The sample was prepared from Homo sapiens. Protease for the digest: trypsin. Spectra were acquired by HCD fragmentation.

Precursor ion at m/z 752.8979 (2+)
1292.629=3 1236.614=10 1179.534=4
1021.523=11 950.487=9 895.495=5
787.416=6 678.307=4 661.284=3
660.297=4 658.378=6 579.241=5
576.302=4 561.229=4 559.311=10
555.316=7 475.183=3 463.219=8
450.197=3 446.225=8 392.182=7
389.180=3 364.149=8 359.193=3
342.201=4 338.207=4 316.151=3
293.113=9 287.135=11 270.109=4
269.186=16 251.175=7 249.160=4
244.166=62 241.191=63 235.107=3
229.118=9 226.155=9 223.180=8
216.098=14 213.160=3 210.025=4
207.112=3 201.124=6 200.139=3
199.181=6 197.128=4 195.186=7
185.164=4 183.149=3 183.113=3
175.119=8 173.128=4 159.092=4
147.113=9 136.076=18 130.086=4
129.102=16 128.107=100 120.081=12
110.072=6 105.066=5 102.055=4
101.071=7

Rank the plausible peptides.
[Acetyl]-LISQAYEVLSDPK (firm, 99%)

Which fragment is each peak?
imm. Q at 101.071, imm. E at 102.055, a1 at 128.107, y1-H2O at 129.102, y1-NH3 at 130.086, imm. Y at 136.076, y1 at 147.113, IS-CO internal at 173.128, IS-H2O internal at 183.113, VL-CO internal at 185.164, IS internal at 201.124, AY-CO internal at 207.112, VL internal at 213.160, SQ internal at 216.098, y2-H2O at 226.155, EV internal at 229.118, AY internal at 235.107, a2 at 241.191, y2 at 244.166, b2-H2O at 251.175, b2 at 269.186, SQA internal at 287.135, YE internal at 293.113, LSD internal at 316.151, b3-H2O at 338.207, EVL internal at 342.201, y3 at 359.193, AYE internal at 364.149, YEV internal at 392.182, y4 at 446.225, SQAY internal at 450.197, AYEV internal at 463.219, b5 at 555.316, y5 at 559.311, y6 at 658.378, y7 at 787.416, y8 at 950.487, y9 at 1021.523, y11 at 1236.614